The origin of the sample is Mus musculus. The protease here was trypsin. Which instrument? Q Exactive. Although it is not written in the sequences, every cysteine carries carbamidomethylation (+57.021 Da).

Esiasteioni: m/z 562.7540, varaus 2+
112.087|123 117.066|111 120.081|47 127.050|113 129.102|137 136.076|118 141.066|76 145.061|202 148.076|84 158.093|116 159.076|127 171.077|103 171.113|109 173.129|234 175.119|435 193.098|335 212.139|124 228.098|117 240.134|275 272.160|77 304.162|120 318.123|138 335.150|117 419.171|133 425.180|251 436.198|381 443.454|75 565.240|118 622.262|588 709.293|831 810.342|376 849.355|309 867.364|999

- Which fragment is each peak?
  imm. R-NH3 112.087; a2 117.066; b2-H2O 127.050; internal-GT-H2O 141.066; b2 145.061; y1-NH3 158.093; internal-GT 159.076; internal-LG 171.113; y1 175.119; b3-H2O 240.134; internal-LGT 272.160; y2-NH3 318.123; y2 335.150; y3-NH3 419.171; y8-H2O 2+ 425.180; y3 436.198; y4 565.240; y5 622.262; y6 709.293; y7 810.342; y8-H2O 849.355; y8 867.364

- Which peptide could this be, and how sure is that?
  GSLGTSGETCR
Confidence in the match: 99%